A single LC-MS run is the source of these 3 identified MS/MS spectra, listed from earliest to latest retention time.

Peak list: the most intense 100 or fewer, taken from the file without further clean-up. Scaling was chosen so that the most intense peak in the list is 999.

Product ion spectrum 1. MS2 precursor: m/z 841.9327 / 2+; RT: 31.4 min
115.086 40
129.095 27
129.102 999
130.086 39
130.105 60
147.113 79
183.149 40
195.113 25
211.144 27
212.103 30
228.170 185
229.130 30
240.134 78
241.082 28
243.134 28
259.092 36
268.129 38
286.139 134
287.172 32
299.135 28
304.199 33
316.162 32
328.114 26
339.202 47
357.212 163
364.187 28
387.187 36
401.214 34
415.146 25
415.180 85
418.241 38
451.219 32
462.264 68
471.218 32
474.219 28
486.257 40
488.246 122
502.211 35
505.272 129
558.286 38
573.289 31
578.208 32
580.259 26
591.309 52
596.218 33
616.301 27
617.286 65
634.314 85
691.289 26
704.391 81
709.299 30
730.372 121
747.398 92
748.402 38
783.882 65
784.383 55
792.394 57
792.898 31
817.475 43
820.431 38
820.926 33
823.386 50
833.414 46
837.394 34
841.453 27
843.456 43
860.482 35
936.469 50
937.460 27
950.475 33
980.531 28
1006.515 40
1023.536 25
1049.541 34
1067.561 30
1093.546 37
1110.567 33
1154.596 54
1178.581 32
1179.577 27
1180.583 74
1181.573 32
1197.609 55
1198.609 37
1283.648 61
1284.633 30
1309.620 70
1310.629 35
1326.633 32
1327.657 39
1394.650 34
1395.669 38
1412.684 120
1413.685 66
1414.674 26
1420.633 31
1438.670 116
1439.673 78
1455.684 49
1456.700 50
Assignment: VKEESSYILESN[Deamidated]RK, good
Calculated monoisotopic mass: 1681.8523 Da
Matched intensity: 66%
Backbone bonds with an ion: 12 of 13
From protein: Protein RUFY3 (RUFY3, Q7L099)
Precursor neutral mass: 1681.851 Da
Labelled peaks: y1 (147.11), y3 (418.24), y4 (505.27), y5 (634.31), y6 (747.40), y7 (860.48), y8 (1023.54), y9 (1110.57), y10 (1197.61), y11 (1326.63), y12 (1455.68), y13(2+) (792.39), b2 (228.17), b3 (357.21), b4 (486.26), b5 (573.29), b7 (823.39), b8 (936.47), b9 (1049.54), b10 (1178.58), y1-18 (129.10), y1-17 (130.09), y3-17 (401.21), y4-17 (488.25), y5-18 (616.30), y5-17 (617.29), y6-17 (730.37), y8-17 (1006.52), y9-17 (1093.55), y10-17 (1180.58), y11-17 (1309.62), y12-17 (1438.67), y13-17(2+) (783.88), b2-17 (211.14), b3-18 (339.20), parent-17(2+) (833.41), int EE-18 (241.08), int LE (243.13), int EE (259.09), int SYI (364.19), int KEE (387.19), int SSYI (451.22), int KEES (474.22), y1-18 isotope (130.11), y6 isotope (748.40), y13-17(2+) isotope (784.38), y13(2+) isotope (792.90), b10 isotope (1179.58), y10 isotope (1198.61), y11-17 isotope (1310.63), y12-17 isotope (1439.67), y12 isotope (1456.70)

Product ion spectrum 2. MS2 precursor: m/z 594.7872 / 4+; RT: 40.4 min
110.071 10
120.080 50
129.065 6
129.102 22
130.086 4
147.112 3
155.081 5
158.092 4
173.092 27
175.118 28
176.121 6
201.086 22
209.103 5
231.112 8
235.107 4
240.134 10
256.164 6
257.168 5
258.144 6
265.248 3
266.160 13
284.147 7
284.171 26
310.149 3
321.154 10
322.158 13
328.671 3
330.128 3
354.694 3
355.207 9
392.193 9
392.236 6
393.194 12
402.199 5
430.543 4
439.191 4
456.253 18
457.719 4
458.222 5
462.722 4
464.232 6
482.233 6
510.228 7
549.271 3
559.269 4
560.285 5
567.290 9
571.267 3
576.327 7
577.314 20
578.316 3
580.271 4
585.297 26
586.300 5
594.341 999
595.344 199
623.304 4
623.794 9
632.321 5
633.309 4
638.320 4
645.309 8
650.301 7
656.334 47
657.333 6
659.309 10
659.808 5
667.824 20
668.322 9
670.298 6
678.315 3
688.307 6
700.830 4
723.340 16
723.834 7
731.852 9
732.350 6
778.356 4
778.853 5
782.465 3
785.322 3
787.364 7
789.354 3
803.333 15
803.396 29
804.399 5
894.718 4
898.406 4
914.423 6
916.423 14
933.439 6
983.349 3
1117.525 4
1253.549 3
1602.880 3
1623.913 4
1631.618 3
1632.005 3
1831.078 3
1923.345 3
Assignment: AEEKTEDLKN[Deamidated]SAQQFAETAHK, firm
Calculated monoisotopic mass: 2375.1241 Da
Matched intensity: 26%
Backbone bonds with an ion: 18 of 20
From protein: Syntaxin-binding protein 6 (STXBP6, Q8NFX7)
Precursor neutral mass: 2375.120 Da
Labelled peaks: y1 (147.11), y2 (284.17), y3 (355.21), y4 (456.25), y5 (585.30), y6 (656.33), y6(2+) (328.67), y7 (803.40), y7(2+) (402.20), b2 (201.09), b3 (330.13), b4 (458.22), b5 (559.27), b6 (688.31), b7 (803.33), b8 (916.42), b10(2+) (580.27), b11(2+) (623.79), b12(2+) (659.31), b13(2+) (723.34), b14(2+) (787.36), y1-18 (129.10), y1-17 (130.09), y2-18 (266.16), y5-18 (567.29), y5-18(2+) (284.15), y6-18 (638.32), y7-18(2+) (393.19), y8-17 (914.42), y8-17(2+) (457.72), b6-18 (670.30), b7-18 (785.32), b8-18 (898.41), b10-18(2+) (571.27), b12-18(2+) (650.30), b14-18(2+) (778.36), b14-17(2+) (778.85), a2 (173.09), int AH (209.10), int EK-18 (240.13), int EK (258.14), int TAH (310.15), int ETAH (439.19), immonium H (110.07), immonium F (120.08), y5 isotope (586.30), y6 isotope (657.33), b12(2+) isotope (659.81), y7 isotope (804.40)

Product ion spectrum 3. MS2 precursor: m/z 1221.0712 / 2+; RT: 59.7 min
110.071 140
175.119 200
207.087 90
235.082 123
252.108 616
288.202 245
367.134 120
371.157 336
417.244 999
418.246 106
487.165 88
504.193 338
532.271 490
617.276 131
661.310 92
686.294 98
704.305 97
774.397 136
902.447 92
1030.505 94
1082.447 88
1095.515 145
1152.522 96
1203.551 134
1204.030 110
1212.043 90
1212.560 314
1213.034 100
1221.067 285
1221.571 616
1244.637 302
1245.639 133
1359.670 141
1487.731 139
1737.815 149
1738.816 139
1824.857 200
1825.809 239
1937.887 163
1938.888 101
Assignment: HNHDLSSYQDTIQQLEN[Deamidated]ELR, firm
Calculated monoisotopic mass: 2440.1255 Da
Matched intensity: 89%
Backbone bonds with an ion: 16 of 19
From protein: Neurofilament medium polypeptide (NEFM, P07197)
Precursor neutral mass: 2440.128 Da
Labelled peaks: y1 (175.12), y2 (288.20), y3 (417.24), y4 (532.27), y5 (661.31), y6 (774.40), y7 (902.45), y8 (1030.51), y10 (1244.64), y11 (1359.67), y12 (1487.73), y14 (1737.82), y15 (1824.86), y18(2+) (1095.52), y19(2+) (1152.52), b2 (252.11), b4 (504.19), b5 (617.28), b6 (704.31), b9 (1082.45), b2-17 (235.08), b3-18 (371.16), b4-17 (487.17), b6-18 (686.29), parent-18(2+) (1212.04), parent-17(2+) (1212.56), parent(2+) (1221.07), int NHD (367.13), immonium H (110.07), y3 isotope (418.25), parent(2+) isotope (1221.57), y10 isotope (1245.64), y14 isotope (1738.82)

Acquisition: Material from Homo sapiens was analysed. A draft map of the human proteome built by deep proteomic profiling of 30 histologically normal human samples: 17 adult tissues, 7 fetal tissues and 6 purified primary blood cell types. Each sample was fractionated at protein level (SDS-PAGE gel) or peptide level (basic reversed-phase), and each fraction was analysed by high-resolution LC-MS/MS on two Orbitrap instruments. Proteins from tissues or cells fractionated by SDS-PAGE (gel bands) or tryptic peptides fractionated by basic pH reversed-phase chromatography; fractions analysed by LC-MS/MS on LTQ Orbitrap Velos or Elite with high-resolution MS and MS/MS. Peptides were generated by digestion with trypsin. Fragmentation used: HCD.